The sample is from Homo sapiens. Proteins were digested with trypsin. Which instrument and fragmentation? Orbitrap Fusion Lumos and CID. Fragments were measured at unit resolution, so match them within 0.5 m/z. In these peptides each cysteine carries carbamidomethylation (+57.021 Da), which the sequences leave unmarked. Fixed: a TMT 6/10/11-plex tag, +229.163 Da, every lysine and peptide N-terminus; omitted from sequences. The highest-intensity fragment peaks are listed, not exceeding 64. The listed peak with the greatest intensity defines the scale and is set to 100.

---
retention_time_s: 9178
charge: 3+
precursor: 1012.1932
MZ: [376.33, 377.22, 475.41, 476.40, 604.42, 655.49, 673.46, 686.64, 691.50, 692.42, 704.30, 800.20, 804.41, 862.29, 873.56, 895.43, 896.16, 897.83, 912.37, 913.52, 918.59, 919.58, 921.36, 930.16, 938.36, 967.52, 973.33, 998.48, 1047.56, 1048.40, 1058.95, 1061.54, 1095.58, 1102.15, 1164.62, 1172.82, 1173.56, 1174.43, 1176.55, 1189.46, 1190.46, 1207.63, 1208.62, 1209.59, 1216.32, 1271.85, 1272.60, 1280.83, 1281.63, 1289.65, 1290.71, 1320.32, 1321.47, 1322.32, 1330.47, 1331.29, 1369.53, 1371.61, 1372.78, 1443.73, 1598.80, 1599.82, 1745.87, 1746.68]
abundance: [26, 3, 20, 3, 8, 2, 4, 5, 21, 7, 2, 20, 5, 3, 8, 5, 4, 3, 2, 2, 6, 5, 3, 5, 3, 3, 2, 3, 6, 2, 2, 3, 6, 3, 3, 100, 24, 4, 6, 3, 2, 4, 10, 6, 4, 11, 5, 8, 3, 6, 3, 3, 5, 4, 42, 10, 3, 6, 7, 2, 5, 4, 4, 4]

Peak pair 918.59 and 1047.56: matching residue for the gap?
Between the peaks lies a gap of 128.97, matching glutamate (E), for which the residue mass is 129.04.

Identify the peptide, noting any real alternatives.
SEGYNDLSLYNLFLEENISEVK (0.99)

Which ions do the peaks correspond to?
376.33 is y1; 377.22 is y1 isotope; 475.41 is y2; 476.40 is y2 isotope; 604.42 is y3; 673.46 is y4-18; 691.50 is y4; 692.42 is y4 isotope; 800.20 is b12^2; 873.56 is b13^2; 895.43 is b6; 918.59 is y6; 930.16 is b14^2; 1047.56 is y7; 1048.40 is y7 isotope; 1095.58 is b8; 1172.82 is b18^2; 1208.62 is b9; 1209.59 is b9 isotope; 1216.32 is b19^2; 1271.85 is b20-18^2; 1280.83 is b20^2; 1289.65 is y9; 1290.71 is y9 isotope; 1330.47 is b21^2; 1371.61 is b10; 1598.80 is b12; 1599.82 is b12 isotope; 1745.87 is b13; 1746.68 is b13 isotope

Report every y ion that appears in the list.
y1, y2, y3, y4, y6, y7 and y9.

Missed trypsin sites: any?
It has none.